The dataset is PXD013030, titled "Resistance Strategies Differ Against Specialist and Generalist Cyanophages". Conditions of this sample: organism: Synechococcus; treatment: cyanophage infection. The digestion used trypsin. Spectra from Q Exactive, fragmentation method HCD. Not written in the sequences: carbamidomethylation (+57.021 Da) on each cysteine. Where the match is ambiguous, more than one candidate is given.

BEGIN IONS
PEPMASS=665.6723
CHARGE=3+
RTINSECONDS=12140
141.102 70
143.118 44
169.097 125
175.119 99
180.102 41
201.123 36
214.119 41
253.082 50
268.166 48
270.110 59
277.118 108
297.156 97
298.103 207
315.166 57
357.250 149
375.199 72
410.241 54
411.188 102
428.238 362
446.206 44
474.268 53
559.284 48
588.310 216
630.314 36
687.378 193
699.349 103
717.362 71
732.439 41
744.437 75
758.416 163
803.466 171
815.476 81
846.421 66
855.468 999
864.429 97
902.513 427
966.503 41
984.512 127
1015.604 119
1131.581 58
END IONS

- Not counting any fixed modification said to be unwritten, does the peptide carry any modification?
  Yes, report oxidation on M2.

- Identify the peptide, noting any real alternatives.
  LM(+15.99)QGIASFFEPAVNVAER [99%]

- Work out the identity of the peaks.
  141.102 internal PA-CO | 169.097 internal PA | 175.119 y1+ | 214.119 internal VN | 268.166 internal PAV | 277.118 internal FE | 375.199 y3+ | 428.238 y8++ | 446.206 b4+ | 474.268 y4+ | 588.310 y5+ | 687.378 y6+ | 699.349 b7-H2O+ | 717.362 b7+ | 758.416 y7+ | 846.421 b8-H2O+ | 855.468 y8+ | 864.429 b8+ | 966.503 y9-H2O+ | 984.512 y9+ | 1131.581 y10+

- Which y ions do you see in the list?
  y1, y3, y4, y5, y6, y7, y8, y9 and y10.

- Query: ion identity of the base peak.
  That peak, m/z 855.468, is y8+: the last 8 residues (PAVNVAER), charge 1+.

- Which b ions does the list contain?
  b4, b7 and b8.